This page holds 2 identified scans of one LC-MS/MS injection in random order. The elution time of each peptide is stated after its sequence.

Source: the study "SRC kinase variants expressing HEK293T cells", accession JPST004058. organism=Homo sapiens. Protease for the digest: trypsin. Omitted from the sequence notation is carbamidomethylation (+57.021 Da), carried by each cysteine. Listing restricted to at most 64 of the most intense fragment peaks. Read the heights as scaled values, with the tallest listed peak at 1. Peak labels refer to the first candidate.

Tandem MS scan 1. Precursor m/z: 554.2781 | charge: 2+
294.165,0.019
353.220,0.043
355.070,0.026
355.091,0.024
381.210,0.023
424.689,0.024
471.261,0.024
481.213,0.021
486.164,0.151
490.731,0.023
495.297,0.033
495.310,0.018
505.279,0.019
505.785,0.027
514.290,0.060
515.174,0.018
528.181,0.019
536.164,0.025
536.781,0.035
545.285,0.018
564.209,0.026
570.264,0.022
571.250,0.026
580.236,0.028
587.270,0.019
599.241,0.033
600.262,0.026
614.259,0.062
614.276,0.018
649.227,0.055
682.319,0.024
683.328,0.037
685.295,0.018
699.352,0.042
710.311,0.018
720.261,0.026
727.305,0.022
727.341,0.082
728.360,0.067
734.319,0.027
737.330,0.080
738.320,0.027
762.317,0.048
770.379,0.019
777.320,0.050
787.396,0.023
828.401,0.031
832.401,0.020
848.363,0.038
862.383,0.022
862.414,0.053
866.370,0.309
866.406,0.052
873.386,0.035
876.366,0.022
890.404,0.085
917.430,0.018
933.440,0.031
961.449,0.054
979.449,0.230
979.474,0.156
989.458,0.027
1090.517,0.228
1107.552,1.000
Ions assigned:
| m/z | ion |
|---|---|
| 381.21 | y3 |
| 737.33 | y5 |
| 866.37 | y6 |
| 979.45 | y7 |
| 614.26 | b4 |
| 727.34 | b5 |
| 890.40 | b6 |
| 961.45 | b7 |
| 848.36 | y6-H2O |
| 424.69 | y6-H2O²⁺ |
| 353.22 | b3-H2O |
| 710.31 | b5-NH3 |
| 873.39 | b6-NH3 |
| 699.35 | a5 |
| 862.41 | a6 |
| 1107.55 | precursor |
| 486.16 | int. LEY(+79.97) |
| 649.23 | int. EY(+79.97)IY |
Sequence: KLEY(+79.97)IYAK
Match probability: 0.99
Not ruled out: none found
Elution time: 23.7 minutes

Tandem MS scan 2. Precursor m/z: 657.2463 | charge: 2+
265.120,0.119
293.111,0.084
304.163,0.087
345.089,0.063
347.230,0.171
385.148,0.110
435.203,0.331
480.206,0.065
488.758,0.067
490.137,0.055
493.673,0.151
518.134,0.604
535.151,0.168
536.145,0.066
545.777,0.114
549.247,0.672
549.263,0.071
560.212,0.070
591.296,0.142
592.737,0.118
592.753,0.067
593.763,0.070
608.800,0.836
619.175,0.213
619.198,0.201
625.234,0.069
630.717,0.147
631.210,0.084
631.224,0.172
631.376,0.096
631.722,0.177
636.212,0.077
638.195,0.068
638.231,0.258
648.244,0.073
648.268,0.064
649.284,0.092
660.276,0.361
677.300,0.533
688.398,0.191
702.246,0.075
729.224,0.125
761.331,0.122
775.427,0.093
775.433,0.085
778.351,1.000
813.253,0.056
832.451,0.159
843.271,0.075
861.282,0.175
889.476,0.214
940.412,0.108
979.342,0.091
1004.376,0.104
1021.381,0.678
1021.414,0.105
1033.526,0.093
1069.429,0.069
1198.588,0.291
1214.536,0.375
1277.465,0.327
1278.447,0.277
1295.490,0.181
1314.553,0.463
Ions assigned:
| m/z | ion |
|---|---|
| 304.16 | y2 |
| 435.20 | y3 |
| 549.25 | y4 |
| 677.30 | y5 |
| 778.35 | y6 |
| 1021.38 | y7 |
| 592.74 | y8²⁺ |
| 293.11 | b2 |
| 536.15 | b3 |
| 660.28 | y5-NH3 |
| 761.33 | y6-NH3 |
| 518.13 | b3-H2O |
| 619.18 | b4-H2O |
| 861.28 | b6-H2O |
| 265.12 | a2 |
| 648.24 | precursor-H2O²⁺ |
| 636.21 | int. YY(+79.97)TQ |
Sequence: EYY(+79.97)TQNMER
Match probability: 0.99
Not ruled out: none found
Elution time: 17.2 minutes